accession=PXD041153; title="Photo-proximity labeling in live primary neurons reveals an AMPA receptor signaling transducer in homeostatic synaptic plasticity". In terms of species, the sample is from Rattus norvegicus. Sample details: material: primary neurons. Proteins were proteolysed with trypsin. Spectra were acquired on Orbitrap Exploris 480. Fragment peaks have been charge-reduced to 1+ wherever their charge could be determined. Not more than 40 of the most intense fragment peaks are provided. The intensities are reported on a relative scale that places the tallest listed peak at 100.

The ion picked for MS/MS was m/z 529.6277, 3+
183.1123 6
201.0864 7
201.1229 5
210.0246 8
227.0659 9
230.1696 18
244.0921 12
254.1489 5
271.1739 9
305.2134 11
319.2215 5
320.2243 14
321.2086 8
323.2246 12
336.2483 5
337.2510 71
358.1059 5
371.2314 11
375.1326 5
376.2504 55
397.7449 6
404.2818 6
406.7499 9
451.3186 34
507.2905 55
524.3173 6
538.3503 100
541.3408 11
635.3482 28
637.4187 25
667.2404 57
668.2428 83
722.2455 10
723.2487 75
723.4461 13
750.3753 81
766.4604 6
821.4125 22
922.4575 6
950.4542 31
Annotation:
451.3186	y_1+ +K(tmtpro)
538.3503	y_2+ +S
637.4187	y_3+ +V
766.4604	y_4+ +E
376.2504	b_1+ +(tmtpro)-A
507.2905	b_2+ +M
635.3482	b_3+ +Q
750.3753	b_4+ +D
821.4125	b_5+ +A
950.4542	b_6+ +E
922.4575	a_6+
201.0864	int. AE
244.0921	int. QD
375.1326	int. MQD
305.2134	cleaved tag
Putative peptide: (tmtpro)-AMQDAEVSK(tmtpro) (very high)
Modifications: a TMTpro tag on the N-terminus and a TMTpro tag on K9
Monoisotopic mass: 1585.8631 Da
Bonds covered: 8 of 8
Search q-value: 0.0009
Observed mass: 1585.861 Da
Stretches of unproven order: none